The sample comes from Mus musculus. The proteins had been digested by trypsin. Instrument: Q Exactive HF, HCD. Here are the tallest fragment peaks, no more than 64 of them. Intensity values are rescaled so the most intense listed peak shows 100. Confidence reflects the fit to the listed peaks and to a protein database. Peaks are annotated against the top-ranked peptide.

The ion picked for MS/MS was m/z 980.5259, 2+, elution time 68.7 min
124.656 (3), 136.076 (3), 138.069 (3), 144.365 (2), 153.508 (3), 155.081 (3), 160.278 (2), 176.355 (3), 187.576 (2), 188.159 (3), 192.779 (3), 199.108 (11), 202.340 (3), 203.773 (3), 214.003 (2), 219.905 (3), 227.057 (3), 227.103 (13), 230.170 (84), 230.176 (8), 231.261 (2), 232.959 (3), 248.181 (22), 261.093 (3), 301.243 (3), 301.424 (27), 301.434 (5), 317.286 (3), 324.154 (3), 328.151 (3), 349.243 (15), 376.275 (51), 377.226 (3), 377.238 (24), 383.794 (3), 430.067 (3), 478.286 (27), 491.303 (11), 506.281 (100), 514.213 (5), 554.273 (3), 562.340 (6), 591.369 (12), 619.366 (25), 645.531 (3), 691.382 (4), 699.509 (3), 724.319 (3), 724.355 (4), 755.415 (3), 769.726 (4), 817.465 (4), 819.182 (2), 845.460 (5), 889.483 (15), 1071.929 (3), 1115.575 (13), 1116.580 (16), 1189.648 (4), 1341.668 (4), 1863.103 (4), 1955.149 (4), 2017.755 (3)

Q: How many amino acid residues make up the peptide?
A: It has 13 residues.

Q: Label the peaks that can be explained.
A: 376.275 y1 +K(+229.16), 491.303 y2 +D, 562.340 y3 +A, 691.382 y4 +E, 889.483 y6 +PT, 1115.575 y8 +PE, 1341.668 y10 +PE, 377.238 b1 +(+229.16)-F, 506.281 b2 +E, 619.366 b3 +I, 845.460 b5 +PE, 349.243 a1, 478.286 a2, 591.369 a3, 817.465 a5, 199.108 internal PT, 227.103 internal PE, 324.154 internal PEP, 328.151 internal EPT, 514.213 internal PTEAD, 230.170 cleaved tag, 1116.580 y8 M+1

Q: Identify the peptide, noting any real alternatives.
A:
1) (+229.16)-FEIPEPEPTEADK(+229.16)	99%

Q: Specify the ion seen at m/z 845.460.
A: The identity of the m/z 845.460 peak is b5: the first 5 residues (FEIPE), charge 1+.